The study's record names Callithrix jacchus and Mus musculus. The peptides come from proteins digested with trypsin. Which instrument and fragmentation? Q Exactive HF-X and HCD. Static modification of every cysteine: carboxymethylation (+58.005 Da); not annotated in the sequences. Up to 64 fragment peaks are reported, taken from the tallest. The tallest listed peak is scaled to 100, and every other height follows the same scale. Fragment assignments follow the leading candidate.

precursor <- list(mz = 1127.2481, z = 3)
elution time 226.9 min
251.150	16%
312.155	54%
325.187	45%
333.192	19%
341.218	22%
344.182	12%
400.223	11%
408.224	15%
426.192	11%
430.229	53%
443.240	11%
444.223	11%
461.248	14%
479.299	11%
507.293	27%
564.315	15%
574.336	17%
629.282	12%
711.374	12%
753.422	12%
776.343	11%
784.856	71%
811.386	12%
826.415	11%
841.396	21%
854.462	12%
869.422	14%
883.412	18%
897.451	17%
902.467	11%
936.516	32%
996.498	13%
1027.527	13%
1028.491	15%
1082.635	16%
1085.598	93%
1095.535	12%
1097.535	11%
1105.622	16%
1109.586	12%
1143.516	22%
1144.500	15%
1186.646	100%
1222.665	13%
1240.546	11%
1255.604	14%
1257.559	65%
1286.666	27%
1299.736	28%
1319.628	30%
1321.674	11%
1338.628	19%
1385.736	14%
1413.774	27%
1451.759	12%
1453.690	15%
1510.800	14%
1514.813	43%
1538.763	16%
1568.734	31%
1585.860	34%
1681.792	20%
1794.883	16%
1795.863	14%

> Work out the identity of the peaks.
333.192 = y(2)+, 461.248 = y(3)+, 574.336 = y(4)+, 1085.598 = y(9)+, 1186.646 = y(10)+, 1299.736 = y(11)+, 1413.774 = y(12)+, 1514.813 = y(13)+, 1585.860 = y(14)+, 826.415 = b(7)+, 897.451 = b(8)+, 1028.491 = b(9)+, 1143.516 = b(10)+, 1257.559 = b(11)+, 629.282 = b(11)++, 1453.690 = b(13)+, 784.856 = b(14)++, 1681.792 = b(15)+, 841.396 = b(15)++, 1794.883 = b(16)+, 1097.535 = b(20)++, 443.240 = y(3)-H2O+, 444.223 = y(3)-NH3+, 1240.546 = b(11)-NH3+, 776.343 = b(14)-NH3++, 312.155 = PVD internal, 430.229 = TNIT internal

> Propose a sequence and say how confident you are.
* ICTLVHTAMDNPVDLIATNITPTEALLQWK (prob. 0.99)